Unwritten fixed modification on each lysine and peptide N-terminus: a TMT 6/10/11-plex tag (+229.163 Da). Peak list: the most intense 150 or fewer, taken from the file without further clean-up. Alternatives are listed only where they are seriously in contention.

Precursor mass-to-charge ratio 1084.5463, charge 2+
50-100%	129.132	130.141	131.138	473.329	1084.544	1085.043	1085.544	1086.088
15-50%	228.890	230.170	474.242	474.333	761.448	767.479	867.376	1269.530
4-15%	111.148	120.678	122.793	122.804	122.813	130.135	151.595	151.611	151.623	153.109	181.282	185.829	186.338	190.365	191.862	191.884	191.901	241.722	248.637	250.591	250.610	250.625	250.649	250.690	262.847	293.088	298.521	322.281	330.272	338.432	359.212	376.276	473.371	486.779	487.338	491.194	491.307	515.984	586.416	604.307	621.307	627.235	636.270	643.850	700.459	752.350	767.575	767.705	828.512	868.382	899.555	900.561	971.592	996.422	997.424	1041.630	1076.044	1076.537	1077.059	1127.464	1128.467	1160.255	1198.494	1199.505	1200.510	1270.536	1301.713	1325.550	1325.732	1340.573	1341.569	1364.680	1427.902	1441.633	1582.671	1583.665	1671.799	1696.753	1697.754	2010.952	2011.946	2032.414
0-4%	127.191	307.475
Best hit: EDFMDEMAAAQNLPK
Posterior probability: 99%
Elemental formula: C88[13C]8H152N20[15N]2O30S2 | Theoretical neutral mass: 2167.0695 Da | Bond coverage: 14 of 14 | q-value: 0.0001
Peak identities: 376.276 y1 | 473.329 y2 | 586.416 y3 | 700.459 y4 | 828.512 y5 | 899.555 y6 | 1041.630 y8 | 1301.713 y10 | 359.212 b1 | 474.242 b2 | 621.307 b3 | 752.350 b4 | 867.376 b5 | 996.422 b6 | 1127.464 b7 | 1198.494 b8 | 1269.530 b9 | 1340.573 b10 | 1582.671 b12 | 1076.044 precursor-17^2 | 1084.544 precursor^2 | 230.170 tag ion | 129.132 reporter ion | 130.135 reporter ion | 130.141 reporter ion | 131.138 reporter ion | 474.333 y2 13C | 868.382 b5 13C | 900.561 y6 13C | 997.424 b6 13C | 1076.537 precursor-17^2 13C | 1085.043 precursor^2 13C | 1085.544 precursor^2 13C2 | 1128.467 b7 13C | 1199.505 b8 13C | 1200.510 b8 13C2 | 1270.536 b9 13C | 1341.569 b10 13C

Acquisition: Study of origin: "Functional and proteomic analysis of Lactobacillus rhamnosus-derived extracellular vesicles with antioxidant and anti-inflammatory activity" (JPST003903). Species sampled: Lacticaseibacillus rhamnosus. Proteins were proteolysed with trypsin. Which fragmentation method? HCD.